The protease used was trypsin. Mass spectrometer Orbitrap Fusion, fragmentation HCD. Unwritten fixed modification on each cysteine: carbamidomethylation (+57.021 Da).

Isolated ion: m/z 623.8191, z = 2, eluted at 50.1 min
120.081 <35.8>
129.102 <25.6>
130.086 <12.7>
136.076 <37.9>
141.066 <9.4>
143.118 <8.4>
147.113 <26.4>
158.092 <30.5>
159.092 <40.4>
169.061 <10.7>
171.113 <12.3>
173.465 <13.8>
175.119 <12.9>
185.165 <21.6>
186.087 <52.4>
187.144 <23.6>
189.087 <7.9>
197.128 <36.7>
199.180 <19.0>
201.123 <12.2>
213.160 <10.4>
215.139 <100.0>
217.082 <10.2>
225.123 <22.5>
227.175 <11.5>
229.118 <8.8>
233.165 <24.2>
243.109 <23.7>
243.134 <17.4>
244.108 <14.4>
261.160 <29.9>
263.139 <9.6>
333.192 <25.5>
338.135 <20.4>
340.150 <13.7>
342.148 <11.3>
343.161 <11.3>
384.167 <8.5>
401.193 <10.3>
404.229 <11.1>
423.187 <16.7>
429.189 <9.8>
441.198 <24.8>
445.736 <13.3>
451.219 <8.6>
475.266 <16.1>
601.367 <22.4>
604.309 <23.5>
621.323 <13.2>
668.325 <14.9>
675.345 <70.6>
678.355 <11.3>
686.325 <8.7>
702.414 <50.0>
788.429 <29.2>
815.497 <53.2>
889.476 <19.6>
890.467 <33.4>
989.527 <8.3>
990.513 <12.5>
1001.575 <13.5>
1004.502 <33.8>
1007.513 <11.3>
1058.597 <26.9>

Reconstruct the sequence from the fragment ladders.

Converting the precursor at m/z 623.8191 (2+) to neutral mass gives 1245.624 Da.

From the C-terminus, the y series, with water plus one proton (19.018) as its origin:
y1 147.113: +128.095 = K
y2 333.192: +186.079 = W
y3 404.229: +71.037 = A
y4 475.266: +71.037 = A
y5 604.309: +129.043 = E
y6 675.345: +71.036 = A
y7 788.429: +113.084 = L/I
y8 889.476: +101.047 = T
y9 1004.502: +115.026 = D
Mass difference, last y ion to MH+: 242.13 = possibly E + L/I, or K + N (order not shown)

From these steps alone: [242.13 Da]DTLAEAAWK. Read L as L or I.

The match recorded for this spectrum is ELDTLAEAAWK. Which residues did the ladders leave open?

EL accounts for the 242.13 gap (calc. 242.127).
Total: 1245.624 Da calculated, 1245.624 Da from the precursor.

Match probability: 99%
Explained peaks:
mz,ion
147.113,y1
333.192,y2
404.229,y3
475.266,y4
604.309,y5
675.345,y6
788.429,y7
889.476,y8
1004.502,y9
243.134,b2
129.102,y1-H2O
130.086,y1-NH3
225.123,b2-H2O
340.150,b3-H2O
441.198,b4-H2O
215.139,a2
343.161,int(AEAA)
159.092,imm(W)
Likely also present: NAGWLTGAAALAK [z=2] - b2 186.087, b3 243.109, b4 429.189, y7 601.367, y8 702.414, y9 815.497, y10 1001.575, y11 1058.597